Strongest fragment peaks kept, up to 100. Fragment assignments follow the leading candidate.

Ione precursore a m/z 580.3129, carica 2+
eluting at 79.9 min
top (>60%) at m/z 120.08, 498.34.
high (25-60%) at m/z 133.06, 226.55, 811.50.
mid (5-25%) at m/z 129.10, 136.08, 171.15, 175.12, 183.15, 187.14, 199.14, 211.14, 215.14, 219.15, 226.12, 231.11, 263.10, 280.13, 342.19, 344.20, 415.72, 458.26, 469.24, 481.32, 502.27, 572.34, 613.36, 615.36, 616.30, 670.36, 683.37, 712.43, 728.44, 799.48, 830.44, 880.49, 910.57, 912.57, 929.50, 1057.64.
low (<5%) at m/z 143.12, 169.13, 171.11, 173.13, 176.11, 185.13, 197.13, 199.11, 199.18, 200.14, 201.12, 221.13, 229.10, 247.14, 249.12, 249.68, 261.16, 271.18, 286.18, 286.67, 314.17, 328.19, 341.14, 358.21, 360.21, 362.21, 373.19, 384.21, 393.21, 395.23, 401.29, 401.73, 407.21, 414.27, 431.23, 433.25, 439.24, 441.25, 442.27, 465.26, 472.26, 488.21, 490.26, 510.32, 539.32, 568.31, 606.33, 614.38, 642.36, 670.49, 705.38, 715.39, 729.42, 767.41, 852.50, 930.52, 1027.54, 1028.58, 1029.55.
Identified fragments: {"y1 +N": 133.06, "y2 +F": 280.13, "y3 +I": 393.21, "y4 +P": 490.26, "b2 +KA": 200.14, "b4 +EL": 442.27, "b5 +P": 539.32, "b6 +M": 670.36, "b7 +P": 767.41, "b7++": 384.21, "b8 +I": 880.49, "y2-NH3": 263.10, "y4-H2O": 472.26, "b5-H2O++": 261.16, "a4": 414.27, "a6": 642.36, "a8": 852.50, "int AEL": 314.17, "int PIF": 358.21, "int LPMP": 439.24, "imm(F)": 120.08}
Ranking:
1. KAELPMPIFN (confidence 99%)
Modifications: none; Molecular formula: C54H86N12O14S; Monoisotopic mass: 1158.6107 Da; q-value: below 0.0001; From protein: ABC-type dipeptide transport system, periplasmic component (Ferpe_2007, H9UEW1); Precursor neutral mass: 1158.611 Da; Cleavage: one end was not made by the enzyme; Residues the ladder does not order: K1-A2, E3-L4

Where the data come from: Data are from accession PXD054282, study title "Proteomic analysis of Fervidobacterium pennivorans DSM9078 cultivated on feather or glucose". The biological material was derived from Fervidobacterium pennivorans DSM 9078. Conditions of this sample: strain: DSM 9078; genome: CP003260. Proteins were subjected to digestion with trypsin. The experiment used Orbitrap Exploris 480 as its mass spectrometer.